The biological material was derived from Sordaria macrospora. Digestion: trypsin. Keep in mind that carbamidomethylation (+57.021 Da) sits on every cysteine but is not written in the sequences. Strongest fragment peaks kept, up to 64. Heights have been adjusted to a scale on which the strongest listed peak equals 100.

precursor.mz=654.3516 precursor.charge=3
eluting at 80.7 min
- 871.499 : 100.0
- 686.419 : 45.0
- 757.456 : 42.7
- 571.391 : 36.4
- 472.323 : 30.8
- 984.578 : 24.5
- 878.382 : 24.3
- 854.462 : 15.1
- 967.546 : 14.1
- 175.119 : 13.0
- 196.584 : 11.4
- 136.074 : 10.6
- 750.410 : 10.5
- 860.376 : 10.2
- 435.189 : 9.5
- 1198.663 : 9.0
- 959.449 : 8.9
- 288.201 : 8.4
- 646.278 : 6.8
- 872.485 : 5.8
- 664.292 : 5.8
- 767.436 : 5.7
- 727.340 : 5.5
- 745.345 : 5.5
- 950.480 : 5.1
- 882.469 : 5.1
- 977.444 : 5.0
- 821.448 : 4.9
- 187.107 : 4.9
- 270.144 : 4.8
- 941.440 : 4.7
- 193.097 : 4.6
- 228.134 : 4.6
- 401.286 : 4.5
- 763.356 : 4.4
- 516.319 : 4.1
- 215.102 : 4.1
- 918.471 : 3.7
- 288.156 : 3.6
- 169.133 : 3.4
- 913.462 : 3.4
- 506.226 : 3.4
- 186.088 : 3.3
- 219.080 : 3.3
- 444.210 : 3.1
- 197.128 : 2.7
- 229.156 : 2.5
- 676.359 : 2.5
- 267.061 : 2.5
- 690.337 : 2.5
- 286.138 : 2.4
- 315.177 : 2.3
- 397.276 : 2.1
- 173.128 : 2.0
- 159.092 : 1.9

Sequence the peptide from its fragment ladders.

Precursor neutral mass is 1960.033 Da (m/z 654.3516, charge state 3+).

y ions in order from the C-terminus, measured from water plus a proton (19.018):
y1 175.119: +156.101 = R
y2 288.201: +113.082 = L/I
y3 401.286: +113.085 = L/I
y4 472.323: +71.037 = A
y5 571.391: +99.068 = V
y6 686.419: +115.028 = D
y7 757.456: +71.037 = A
y8 871.499: +114.043 = N
y9 984.578: +113.079 = L/I
y11 1198.663: +214.085 = a gap that fits D + V (order open)
Between the last y ion and the whole peptide (MH+): 762.38 = an unread stretch

Here is the b series, read from the N-terminus and starting from a proton (1.007):
b? 288.156: +287.149 = a gap that fits M + R (order open)
b? 435.189: +147.033 = M(+15.99)
b? 506.226: +71.037 = A
b? 664.292: +158.066 = a gap that fits A + S, or G + T (order open)
b? 763.356: +99.064 = V
b? 878.382: +115.026 = D
b? 977.444: +99.062 = V

So far the sequence reads {287.149}M[Oxidation]A{158.066}VDVLNADVALLR, with masses in place of the unread parts. I and L are not distinguished.

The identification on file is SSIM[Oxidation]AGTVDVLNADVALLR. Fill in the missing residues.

287.149 Da is SSI, whose residues add up to 287.148.
158.066 Da is GT, whose residues add up to 158.069.
Calculated mass 1960.030 Da; observed 1960.033 Da.

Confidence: confident
Peak annotations: {"y1": 175.119, "int. NA": 186.088, "int. VD-CO": 187.107, "int. VD": 215.102, "int. M[Oxidation]A": 219.080, "int. LN": 228.134, "b3-H2O": 270.144, "int. ADV": 286.138, "b3": 288.156, "y2": 288.201, "y3": 401.286, "b4": 435.189, "y4": 472.323, "b5": 506.226, "y5": 571.391, "b7-H2O": 646.278, "b7": 664.292, "y6": 686.419, "b8-H2O": 745.345, "y7": 757.456, "b8": 763.356, "y8-NH3": 854.462, "b9-H2O": 860.376, "y8": 871.499, "b9": 878.382, "b10-CH4SO": 913.462, "b10-H2O": 959.449, "y9-NH3": 967.546, "b10": 977.444, "y9": 984.578, "y11": 1198.663}